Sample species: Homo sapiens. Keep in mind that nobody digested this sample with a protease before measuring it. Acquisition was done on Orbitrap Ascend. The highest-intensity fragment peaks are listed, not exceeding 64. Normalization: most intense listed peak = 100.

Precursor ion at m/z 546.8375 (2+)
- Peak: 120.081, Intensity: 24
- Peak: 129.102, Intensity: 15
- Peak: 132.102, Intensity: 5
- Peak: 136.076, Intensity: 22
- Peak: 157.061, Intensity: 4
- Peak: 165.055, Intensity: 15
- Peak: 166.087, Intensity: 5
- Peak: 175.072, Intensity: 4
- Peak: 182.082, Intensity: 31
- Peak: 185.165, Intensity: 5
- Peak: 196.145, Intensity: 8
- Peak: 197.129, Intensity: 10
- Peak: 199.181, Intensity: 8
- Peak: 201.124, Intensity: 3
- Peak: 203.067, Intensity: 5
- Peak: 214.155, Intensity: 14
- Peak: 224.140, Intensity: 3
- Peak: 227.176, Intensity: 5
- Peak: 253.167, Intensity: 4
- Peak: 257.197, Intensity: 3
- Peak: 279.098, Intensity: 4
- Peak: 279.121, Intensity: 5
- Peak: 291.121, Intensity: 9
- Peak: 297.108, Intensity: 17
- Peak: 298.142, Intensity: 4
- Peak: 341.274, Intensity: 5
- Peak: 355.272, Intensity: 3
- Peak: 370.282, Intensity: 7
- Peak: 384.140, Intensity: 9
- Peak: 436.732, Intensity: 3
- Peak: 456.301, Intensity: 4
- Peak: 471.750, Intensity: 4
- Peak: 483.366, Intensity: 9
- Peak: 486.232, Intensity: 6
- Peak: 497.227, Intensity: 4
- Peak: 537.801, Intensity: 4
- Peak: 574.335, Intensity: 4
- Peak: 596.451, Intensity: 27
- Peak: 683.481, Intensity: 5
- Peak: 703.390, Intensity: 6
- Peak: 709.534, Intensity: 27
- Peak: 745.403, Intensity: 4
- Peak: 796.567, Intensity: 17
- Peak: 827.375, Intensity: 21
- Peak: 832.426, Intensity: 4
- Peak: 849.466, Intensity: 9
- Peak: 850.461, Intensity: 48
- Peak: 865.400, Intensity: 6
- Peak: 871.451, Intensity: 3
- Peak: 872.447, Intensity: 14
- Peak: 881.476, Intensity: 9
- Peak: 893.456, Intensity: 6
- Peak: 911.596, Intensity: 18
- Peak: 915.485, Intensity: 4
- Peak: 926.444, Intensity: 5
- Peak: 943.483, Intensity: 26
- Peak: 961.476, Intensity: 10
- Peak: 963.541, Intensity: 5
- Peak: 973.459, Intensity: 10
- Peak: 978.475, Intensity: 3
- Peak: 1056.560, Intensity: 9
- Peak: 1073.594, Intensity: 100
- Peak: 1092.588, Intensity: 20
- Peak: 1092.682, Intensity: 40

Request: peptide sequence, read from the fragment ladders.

The precursor has m/z 546.8375 and charge 2+, which gives a neutral mass of 1091.660 Da.

y series read C-terminus first; origin at water plus a proton (19.018):
y1 182.082: +163.064 = Y
y2 297.108: +115.026 = D
y3 384.140: +87.032 = S
y4 497.227: +113.087 = L/I
Difference between MH+ and the last y ion: 595.44 = a gap that this step does not resolve

b series, read from the N-terminus, starting from a proton (1.007):
b2 257.197: +256.190 = a gap consistent with K + K
b3 370.282: +113.085 = L/I
b4 483.366: +113.084 = L/I
b5 596.451: +113.085 = L/I
b6 709.534: +113.083 = L/I
b7 796.567: +87.033 = S
b8 911.596: +115.029 = D
What remains between the final b ion and the whole peptide (MH+, less water)? 163.06 = Y

Sequence with mass gaps: (256.190 Da)LLLLSDY. Any L could be I.

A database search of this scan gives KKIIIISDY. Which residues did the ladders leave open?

KK accounts for the 256.190 gap (calc. 256.190).
Total: 1091.659 Da calculated, 1091.660 Da from the precursor.

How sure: 99%
Assigned peaks: imm. Y 136.076; y1 182.082; b2 257.197; y2-H2O 279.098; y2 297.108; b6²⁺ 355.272; b3 370.282; y3 384.140; b8²⁺ 456.301; b4 483.366; y4 497.227; b5 596.451; b6 709.534; b7 796.567; b8 911.596